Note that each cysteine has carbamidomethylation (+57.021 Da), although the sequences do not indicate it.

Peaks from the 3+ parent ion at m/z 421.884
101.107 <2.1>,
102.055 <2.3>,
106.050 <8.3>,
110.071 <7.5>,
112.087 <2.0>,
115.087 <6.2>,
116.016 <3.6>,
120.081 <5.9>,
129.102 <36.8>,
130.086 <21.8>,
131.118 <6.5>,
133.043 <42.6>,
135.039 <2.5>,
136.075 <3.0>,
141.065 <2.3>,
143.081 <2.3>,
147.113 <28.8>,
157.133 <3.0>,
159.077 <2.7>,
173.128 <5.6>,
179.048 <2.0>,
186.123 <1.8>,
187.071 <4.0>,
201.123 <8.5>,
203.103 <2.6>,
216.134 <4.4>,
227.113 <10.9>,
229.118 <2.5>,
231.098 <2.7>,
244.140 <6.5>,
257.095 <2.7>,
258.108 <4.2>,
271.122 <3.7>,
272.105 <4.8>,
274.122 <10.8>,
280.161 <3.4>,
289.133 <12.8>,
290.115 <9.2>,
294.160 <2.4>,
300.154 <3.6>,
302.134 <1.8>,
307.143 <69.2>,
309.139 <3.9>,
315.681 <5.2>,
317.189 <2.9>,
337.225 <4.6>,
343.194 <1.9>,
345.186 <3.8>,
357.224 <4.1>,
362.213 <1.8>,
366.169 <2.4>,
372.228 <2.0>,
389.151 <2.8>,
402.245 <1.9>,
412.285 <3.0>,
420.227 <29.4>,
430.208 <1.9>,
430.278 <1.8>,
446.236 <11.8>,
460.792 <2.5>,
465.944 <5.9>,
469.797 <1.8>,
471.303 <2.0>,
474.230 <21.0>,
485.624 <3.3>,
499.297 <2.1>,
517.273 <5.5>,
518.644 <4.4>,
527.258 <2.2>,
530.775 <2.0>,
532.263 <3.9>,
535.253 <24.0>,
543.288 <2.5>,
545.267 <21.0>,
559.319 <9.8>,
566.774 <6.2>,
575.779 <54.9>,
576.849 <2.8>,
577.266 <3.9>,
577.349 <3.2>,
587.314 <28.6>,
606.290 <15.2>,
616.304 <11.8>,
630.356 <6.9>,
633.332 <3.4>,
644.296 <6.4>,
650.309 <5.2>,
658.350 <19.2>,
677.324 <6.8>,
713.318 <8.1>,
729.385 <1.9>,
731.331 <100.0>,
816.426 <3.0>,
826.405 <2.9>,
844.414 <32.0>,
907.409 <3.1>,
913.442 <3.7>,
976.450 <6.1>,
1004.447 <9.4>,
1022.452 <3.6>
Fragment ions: immonium K = 101.107; immonium E = 102.055; immonium R-NH3 = 112.087; int. AA-CO = 115.087; y1-H2O = 129.102; y1-NH3 = 130.086; immonium C(cam) = 133.043; int. AA = 143.081; y1 = 147.113; int. AD-CO = 159.077; a2 = 173.128; int. AD = 187.071; b2 = 201.123; int. TE-CO = 203.103; int. DL = 229.118; int. TE = 231.098; int. SR = 244.140; int. AAD = 258.108; int. LC = 274.122; y2-H2O = 289.133; y2-NH3 = 290.115; b5 2+ = 294.160; int. ADL = 300.154; int. TEA = 302.134; y2 = 307.143; int. SRT = 345.186; b3 = 357.224; int. DLC = 389.151; y3 = 420.227; int. SRTE = 474.230; y9 2+ = 532.263; y4 = 535.253; a5 = 559.319; y10-H2O 2+ = 566.774; y10 2+ = 575.779; b5 = 587.314; y5 = 606.290; a6 = 630.356; b6 = 658.350; y6 = 677.324; b7 = 729.385; b8-H2O = 826.405; b8 = 844.414; y8 = 907.409
Matches: {"ISRTEAADLCK": "firm"}
Chemical formula: C51H90N16O19S
Calculated mass: 1262.6289 Da
Intensity explained: 62%
Bonds covered: 9 of 10
From protein: CD44 antigen (CD44, P16070)
Protein positions: 44-54
Species: Homo sapiens
Precursor neutral mass: 1262.630 Da

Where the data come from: organism=Homo sapiens. Recorded for this sample: strain: EBV-transformed B-lymphoblastoid cell line; material: cells; medium: RPMI with 10% fetal calf serum; extract: HLA-DQ bound peptides, anti-DQ affinity purification and acid elution; method: nano-LC C18, Q Exactive data-dependent acquisition, positive mode. Fragmented using HCD.